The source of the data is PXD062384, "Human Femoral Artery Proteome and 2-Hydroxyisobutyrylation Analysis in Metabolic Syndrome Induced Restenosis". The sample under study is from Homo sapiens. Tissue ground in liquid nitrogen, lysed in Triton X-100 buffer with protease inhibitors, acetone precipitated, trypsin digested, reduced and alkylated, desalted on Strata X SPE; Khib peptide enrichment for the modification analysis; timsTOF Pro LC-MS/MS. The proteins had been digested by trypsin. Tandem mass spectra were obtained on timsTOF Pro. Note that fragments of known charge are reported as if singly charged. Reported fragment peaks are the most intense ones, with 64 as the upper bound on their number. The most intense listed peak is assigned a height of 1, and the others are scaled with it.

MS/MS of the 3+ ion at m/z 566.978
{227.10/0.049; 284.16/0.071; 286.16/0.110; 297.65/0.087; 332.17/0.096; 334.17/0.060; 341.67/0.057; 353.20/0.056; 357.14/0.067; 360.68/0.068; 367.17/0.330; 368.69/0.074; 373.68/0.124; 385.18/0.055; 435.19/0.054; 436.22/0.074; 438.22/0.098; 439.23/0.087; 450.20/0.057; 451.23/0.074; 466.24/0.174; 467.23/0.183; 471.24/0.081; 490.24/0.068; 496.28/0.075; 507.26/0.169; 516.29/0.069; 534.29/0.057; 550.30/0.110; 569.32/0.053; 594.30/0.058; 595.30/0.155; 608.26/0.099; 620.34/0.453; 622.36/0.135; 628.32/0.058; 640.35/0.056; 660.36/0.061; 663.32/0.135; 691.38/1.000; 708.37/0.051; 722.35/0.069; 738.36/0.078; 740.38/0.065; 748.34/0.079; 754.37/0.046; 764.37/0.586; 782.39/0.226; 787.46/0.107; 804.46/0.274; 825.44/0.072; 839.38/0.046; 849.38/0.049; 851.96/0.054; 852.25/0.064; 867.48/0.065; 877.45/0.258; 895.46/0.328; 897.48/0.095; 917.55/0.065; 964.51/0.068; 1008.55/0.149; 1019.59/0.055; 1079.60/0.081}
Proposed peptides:
1. HTQVQSTLLALASMAK: 0.99
PTMs: none; Chemical formula: C73H127N21O23S; Theoretical neutral mass: 1697.9134 Da; Matched intensity: 59%; Backbone bonds with an ion: 9 of 15; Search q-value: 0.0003; Species: Homo sapiens; Peptide ends: one end was not made by the enzyme; Order not fixed by the main ion series: H1-Q3, S6-T7, S13-K16
Peak assignments:
297.65,b5++
332.17,y3-NH3
367.17,b3
436.22,y4
439.23,b8-H2O++
466.24,b4
490.24,y5-NH3
507.26,y5
594.30,b5
620.34,y6
663.32,b6-H2O
691.38,y7
764.37,b7-H2O
782.39,b7
804.46,y8
877.45,b8-H2O
895.46,b8
917.55,y9
1008.55,b9
1079.60,b10